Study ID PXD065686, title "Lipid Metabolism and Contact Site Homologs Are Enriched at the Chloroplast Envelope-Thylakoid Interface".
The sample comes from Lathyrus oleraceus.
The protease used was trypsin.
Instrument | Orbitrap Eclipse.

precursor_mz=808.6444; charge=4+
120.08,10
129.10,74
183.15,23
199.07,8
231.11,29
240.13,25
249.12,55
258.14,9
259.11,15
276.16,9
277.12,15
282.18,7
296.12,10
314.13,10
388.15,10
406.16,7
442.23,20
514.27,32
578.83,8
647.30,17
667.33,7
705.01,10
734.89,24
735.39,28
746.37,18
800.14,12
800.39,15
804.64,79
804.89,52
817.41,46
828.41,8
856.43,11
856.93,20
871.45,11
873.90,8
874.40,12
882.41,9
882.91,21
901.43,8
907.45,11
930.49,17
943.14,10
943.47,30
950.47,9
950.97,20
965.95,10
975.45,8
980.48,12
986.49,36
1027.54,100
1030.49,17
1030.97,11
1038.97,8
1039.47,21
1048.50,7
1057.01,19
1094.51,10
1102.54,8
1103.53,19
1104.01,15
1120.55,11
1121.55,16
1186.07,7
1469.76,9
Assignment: EFESELKKEPDSTGGEPSEKPIAVNEQEK (high, 99%)
PTMs: none
Theoretical neutral mass: 3230.5467 Da
Intensity explained: 53%
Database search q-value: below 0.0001
From protein: Sec-independent protein translocase protein TATA, chloroplastic (KIW84_030328, A0A9D5AZ57)
Residues: 106-134
Taxon: Pisum sativum
Neutral mass: 3230.548 Da
Assigned peaks: {"y9+": 1027.54, "y1-H2O+": 129.10, "a2+": 249.12, "y7+": 817.41, "y9++": 514.27, "y13++ isotope": 735.39, "y13++": 734.89, "internal-PSEK": 442.23, "y18++ isotope": 950.97, "y16++ isotope": 856.93, "b9-NH3+": 1103.53, "y6+": 746.37, "y8+": 930.49, "y5+": 647.30, "b2+": 277.12, "b2-H2O+": 259.11, "y16++": 856.43, "b9+": 1120.55, "imm. F": 120.08, "internal-EPS": 314.13, "b20-NH3++": 1094.51, "internal-EPS-H2O": 296.12, "b3-H2O+": 388.15, "y18++": 950.47, "y2+": 276.16, "y2-H2O+": 258.14, "b19++": 1038.97, "b9-H2O+": 1102.54, "b3+": 406.16, "internal-PIA": 282.18}